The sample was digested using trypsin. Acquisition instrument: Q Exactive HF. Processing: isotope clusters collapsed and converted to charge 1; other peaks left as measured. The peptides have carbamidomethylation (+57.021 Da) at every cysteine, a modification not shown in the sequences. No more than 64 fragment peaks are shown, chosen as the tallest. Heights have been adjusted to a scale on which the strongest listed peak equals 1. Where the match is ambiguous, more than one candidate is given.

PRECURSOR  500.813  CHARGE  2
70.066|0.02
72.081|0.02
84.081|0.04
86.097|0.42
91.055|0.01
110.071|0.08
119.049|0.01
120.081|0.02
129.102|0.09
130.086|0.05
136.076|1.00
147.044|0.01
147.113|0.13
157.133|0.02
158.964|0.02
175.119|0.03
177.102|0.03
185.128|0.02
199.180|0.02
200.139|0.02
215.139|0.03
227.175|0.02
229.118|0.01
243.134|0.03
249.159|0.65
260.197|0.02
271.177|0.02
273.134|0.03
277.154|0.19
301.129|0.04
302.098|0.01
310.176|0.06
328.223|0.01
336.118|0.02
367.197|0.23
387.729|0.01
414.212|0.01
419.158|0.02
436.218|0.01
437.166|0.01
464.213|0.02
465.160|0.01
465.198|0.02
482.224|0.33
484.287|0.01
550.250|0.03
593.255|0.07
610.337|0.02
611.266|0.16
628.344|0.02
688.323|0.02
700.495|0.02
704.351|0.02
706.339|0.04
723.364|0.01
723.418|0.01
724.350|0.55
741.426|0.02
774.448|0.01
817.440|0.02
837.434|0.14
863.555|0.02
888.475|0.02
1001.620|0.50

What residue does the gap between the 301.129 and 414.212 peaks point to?
Gap 113.083: leucine or isoleucine (L/I), residue mass 113.084.

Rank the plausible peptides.
HYILTLLK (confidence 0.99)

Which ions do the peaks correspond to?
84.081 -> imm(K-NH3) | 86.097 -> imm(L/I) | 110.071 -> imm(H) | 129.102 -> y1-H2O | 130.086 -> y1-NH3 | 136.076 -> imm(Y) | 147.113 -> y1 | 260.197 -> y2 | 273.134 -> a2 | 301.129 -> b2 | 328.223 -> int(ILT) | 414.212 -> b3 | 610.337 -> b5-H2O | 628.344 -> b5 | 700.495 -> y6 | 723.418 -> b6-H2O | 741.426 -> b6 | 863.555 -> y7

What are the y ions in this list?
y1, y2, y6 and y7.

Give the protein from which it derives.
Transcription regulator PadR N-terminal domain-containing protein (NVIE_010570, A0A060HF64), residues 20 to 27.